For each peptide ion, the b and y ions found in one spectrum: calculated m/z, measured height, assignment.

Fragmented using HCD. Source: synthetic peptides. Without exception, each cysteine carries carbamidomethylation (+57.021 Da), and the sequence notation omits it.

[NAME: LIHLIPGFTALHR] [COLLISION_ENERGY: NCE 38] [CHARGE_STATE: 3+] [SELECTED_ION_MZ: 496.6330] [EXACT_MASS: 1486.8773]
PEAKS
156.593/6.0 [y2(2+)] 175.119/42.0 [y1] 213.135/6.0 [y3(2+)] 227.175/3.0 [b2] 248.653/6.0 [y4(2+)] 299.177/8.0 [y5(2+)] 312.178/31.0 [y2] 364.234/100.0 [b3] 372.711/2.0 [y6(2+)] 425.262/48.0 [y3]
449.748/14.0 [y8(2+)] 477.318/65.0 [b4] 496.299/71.0 [y4] 506.290/1.0 [y9(2+)] 590.402/31.0 [b5] 597.347/60.0 [y5] 744.415/11.0 [y6] 801.437/23.0 [y7] 891.545/3.0 [b8] 898.489/23.0 [y8]
1011.573/5.0 [y9]

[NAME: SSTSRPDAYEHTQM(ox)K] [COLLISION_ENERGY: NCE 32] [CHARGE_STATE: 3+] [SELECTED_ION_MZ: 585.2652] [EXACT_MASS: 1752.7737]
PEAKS
147.113/21.4 [y1] 175.071/50.0 [b2] 294.148/21.4 [y2] 330.660/46.4 [y5(2+)] 395.182/10.7 [y6(2+)] 401.688/10.7 [b8(2+)] 422.207/7.1 [y3] 476.713/10.7 [y7(2+)] 483.220/7.1 [b9(2+)] 512.232/28.6 [y8(2+)]
519.252/14.3 [b5] 523.254/53.6 [y4] 547.741/7.1 [b10(2+)] 616.271/35.7 [b11(2+)] 618.272/10.7 [y10(2+)] 660.313/50.0 [y5] 666.794/25.0 [b12(2+)] 696.322/3.6 [y11(2+)] 730.824/28.6 [b13(2+)] 731.332/100.0 [b7]
739.838/32.2 [y12(2+)] 789.356/21.4 [y6] 790.362/96.4 [y13(2+)] 802.369/89.3 [b8] 804.341/21.4 [b14(2+)] 833.878/28.6 [y14(2+)] 952.419/3.6 [y7] 965.432/39.3 [b9] 1094.475/60.7 [b10]

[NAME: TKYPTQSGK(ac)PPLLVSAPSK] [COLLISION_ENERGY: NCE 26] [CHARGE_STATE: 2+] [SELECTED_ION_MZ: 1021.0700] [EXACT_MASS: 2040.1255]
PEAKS
147.113/3.0 [y1] 230.150/12.0 [b2] 331.198/39.0 [y3] 393.213/25.0 [b3] 402.235/6.0 [y4] 489.267/26.0 [y5] 588.335/7.0 [y6] 701.419/5.0 [y7] 719.372/6.0 [b6] 806.404/5.0 [b7]
824.967/82.0 [y16(2+)] 906.499/67.0 [y17(2+)] 911.556/4.0 [y9] 1008.609/100.0 [y10] 1033.531/47.0 [b9] 1178.714/5.0 [y11] 1235.736/13.0 [y12] 1322.768/21.0 [y13] 1552.873/12.0 [b14] 1639.905/6.0 [b15]
1648.927/24.0 [y16] 1710.943/7.0 [b16]

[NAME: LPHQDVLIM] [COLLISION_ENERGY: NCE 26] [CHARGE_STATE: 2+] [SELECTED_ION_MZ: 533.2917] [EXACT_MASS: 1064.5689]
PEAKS
150.058/49.0 [y1] 211.144/8.0 [b2] 263.142/23.0 [y2] 345.682/5.0 [b6(2+)] 402.224/17.0 [b7(2+)] 428.223/2.0 [y7(2+)] 458.766/12.0 [b8(2+)] 476.262/7.0 [b4] 476.750/100.0 [y8(2+)] 591.289/2.0 [b5]
690.357/21.0 [b6] 803.441/94.0 [b7] 855.439/23.0 [y7] 916.525/41.0 [b8] 952.492/11.0 [y8]